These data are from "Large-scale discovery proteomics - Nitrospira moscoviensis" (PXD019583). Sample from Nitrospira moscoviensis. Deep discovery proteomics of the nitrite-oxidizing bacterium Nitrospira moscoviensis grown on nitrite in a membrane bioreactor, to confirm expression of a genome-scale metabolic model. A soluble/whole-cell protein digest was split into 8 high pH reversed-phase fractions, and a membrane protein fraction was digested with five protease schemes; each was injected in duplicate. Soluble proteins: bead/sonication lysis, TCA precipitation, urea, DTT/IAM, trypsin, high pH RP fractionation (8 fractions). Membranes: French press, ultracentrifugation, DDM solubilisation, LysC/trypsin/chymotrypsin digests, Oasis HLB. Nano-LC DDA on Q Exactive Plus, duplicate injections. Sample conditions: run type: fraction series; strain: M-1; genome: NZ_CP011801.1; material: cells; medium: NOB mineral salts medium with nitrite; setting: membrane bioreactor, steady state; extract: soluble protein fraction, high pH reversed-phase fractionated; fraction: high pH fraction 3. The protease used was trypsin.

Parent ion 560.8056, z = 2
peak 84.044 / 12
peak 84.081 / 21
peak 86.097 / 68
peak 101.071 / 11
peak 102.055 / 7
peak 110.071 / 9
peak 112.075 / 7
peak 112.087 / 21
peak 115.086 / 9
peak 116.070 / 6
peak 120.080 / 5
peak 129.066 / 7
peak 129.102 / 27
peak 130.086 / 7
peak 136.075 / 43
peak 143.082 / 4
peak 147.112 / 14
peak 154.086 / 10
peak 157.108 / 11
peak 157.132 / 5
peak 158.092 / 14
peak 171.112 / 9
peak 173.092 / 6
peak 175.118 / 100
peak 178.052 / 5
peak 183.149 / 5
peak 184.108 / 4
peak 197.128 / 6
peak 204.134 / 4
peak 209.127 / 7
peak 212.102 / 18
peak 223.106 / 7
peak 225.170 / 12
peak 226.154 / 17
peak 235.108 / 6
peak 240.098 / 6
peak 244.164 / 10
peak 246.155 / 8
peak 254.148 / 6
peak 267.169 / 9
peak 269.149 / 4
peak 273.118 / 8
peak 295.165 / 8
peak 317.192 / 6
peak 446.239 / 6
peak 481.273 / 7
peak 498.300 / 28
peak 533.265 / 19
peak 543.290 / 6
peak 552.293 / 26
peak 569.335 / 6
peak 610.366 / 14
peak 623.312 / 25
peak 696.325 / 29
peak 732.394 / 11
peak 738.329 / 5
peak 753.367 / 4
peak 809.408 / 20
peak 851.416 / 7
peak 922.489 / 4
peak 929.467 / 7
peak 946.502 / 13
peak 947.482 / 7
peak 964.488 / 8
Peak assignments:
m/z 86.097: imm. L/I
m/z 112.087: imm. R-NH3
m/z 136.075: imm. Y
m/z 157.108: y1-H2O
m/z 158.092: y1-NH3
m/z 175.118: y1
m/z 235.108: int. AY
m/z 273.118: y2-NH3
m/z 481.273: b4-NH3
m/z 498.300: b4
m/z 552.293: parent-NH3++
m/z 569.335: b5
m/z 623.312: y5
m/z 732.394: b6
m/z 738.329: y6
m/z 851.416: y7
m/z 929.467: b8-NH3
m/z 946.502: b8
m/z 947.482: y8-NH3
m/z 964.488: y8
Match: RLLDAYVDR
Estimated probability: 0.99
Chemical formula: C49H81N15O15 | Precursor mass error: -6.2 ppm | Matched intensity: 50% | Bonds covered: 7 of 8 | Observed mass: 1119.597 Da